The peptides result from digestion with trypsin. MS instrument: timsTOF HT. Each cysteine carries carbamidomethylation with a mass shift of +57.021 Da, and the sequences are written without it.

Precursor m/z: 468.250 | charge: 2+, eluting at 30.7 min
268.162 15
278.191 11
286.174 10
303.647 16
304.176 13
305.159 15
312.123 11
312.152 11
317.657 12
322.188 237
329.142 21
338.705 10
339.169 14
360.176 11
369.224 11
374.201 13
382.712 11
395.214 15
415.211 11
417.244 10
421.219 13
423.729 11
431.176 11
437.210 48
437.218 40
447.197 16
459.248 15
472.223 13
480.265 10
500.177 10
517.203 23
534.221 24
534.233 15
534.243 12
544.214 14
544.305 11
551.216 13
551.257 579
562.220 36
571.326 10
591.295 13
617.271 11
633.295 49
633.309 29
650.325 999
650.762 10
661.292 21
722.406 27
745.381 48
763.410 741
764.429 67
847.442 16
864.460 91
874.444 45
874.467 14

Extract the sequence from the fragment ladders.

Precursor m/z 468.250 at 2+ works out to 934.485 Da neutral mass.

y series from the C-terminal end, starting value H2O + H+ (19.018):
y2 322.188: +303.170 = a gap that fits F + R (order open)
y3 437.218: +115.030 = D
y4 551.257: +114.039 = N
y5 650.325: +99.068 = V
y6 763.410: +113.085 = L/I
y7 864.460: +101.050 = T
From the last y ion up to MH+: 71.03 = A

Combined: ATLVND(303.170 Da). These steps give only the mass of each gap. Read L as L or I.

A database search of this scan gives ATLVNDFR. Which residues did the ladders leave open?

FR weighs 303.170, for the gap of 303.170.
The peptide's calculated mass is 934.487 Da.

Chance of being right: 0.99
Annotation: b3 (286.174); y2-H2O (304.176); y2-NH3 (305.159); y2 (322.188); y7-H2O++ (423.729); y3 (437.218); p-H2O++ (459.248); y4-NH3 (534.233); y4 (551.257); y5-NH3 (633.295); y5 (650.325); y6 (763.410); y7 (864.460)